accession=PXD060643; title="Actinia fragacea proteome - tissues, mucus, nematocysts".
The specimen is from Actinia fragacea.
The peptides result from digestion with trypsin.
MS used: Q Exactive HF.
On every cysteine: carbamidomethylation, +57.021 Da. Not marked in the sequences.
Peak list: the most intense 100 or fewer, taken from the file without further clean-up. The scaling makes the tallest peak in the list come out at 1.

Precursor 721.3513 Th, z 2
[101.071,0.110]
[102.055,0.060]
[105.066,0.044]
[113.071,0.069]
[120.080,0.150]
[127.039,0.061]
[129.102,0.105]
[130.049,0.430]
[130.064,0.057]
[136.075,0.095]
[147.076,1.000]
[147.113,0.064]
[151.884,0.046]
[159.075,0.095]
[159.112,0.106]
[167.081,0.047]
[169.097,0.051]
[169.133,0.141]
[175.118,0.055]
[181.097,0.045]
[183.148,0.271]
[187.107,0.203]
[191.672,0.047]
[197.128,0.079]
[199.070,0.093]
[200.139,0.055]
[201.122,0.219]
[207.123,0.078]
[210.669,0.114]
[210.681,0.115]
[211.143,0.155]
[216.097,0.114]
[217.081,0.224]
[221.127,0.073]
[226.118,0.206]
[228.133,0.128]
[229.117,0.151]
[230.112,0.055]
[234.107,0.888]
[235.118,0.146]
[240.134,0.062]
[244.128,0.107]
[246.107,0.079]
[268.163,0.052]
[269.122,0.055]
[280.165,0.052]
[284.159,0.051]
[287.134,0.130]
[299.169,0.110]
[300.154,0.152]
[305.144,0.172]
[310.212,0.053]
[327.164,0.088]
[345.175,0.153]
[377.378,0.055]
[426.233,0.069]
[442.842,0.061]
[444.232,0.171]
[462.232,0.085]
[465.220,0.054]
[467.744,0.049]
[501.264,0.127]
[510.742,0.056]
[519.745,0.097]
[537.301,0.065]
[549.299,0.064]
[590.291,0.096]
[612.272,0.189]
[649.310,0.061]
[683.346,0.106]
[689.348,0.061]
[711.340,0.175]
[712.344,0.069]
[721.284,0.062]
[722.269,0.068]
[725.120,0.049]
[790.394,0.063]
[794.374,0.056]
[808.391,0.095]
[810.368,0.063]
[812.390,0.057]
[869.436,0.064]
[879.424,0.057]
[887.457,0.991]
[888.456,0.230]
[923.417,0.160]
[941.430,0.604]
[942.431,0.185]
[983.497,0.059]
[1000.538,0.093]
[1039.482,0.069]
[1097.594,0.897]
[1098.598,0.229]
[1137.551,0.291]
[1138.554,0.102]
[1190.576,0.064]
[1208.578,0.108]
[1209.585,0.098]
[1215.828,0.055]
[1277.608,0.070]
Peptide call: DLTPHFTEPVASQ (very strong, 99%)
Monoisotopic mass: 1440.6885 Da; Explained intensity: 48%; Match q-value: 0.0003; Protein match: Xaa-Pro dipeptidase (LOC116293104, A0A6P8HKP6); Location: 483-495; Precursor neutral mass: 1440.688 Da
Annotation: 101.071 (imm Q) | 102.055 (imm E) | 120.080 (imm F) | 130.049 (y1-NH3) | 147.076 (y1) | 159.075 (AS internal) | 169.133 (PV-CO internal) | 197.128 (PV internal) | 201.122 (a2) | 207.123 (PH-CO internal) | 216.097 (y2-H2O) | 217.081 (y2-NH3) | 229.117 (b2) | 234.107 (y2) | 235.118 (PH internal) | 268.163 (PVA internal) | 287.134 (y3-H2O) | 305.144 (y3) | 501.264 (y5) | 510.742 (b9-H2O++) | 519.745 (b9++) | 612.272 (PHFTE internal) | 683.346 (a6) | 711.340 (b6) | 712.344 (b6 isotope) | 794.374 (b7-H2O) | 812.390 (b7) | 923.417 (b8-H2O) | 941.430 (b8) | 942.431 (b8 isotope) | 1137.551 (b10) | 1138.554 (b10 isotope) | 1190.576 (b11-H2O) | 1208.578 (b11) | 1209.585 (b11 isotope) | 1277.608 (b12-H2O)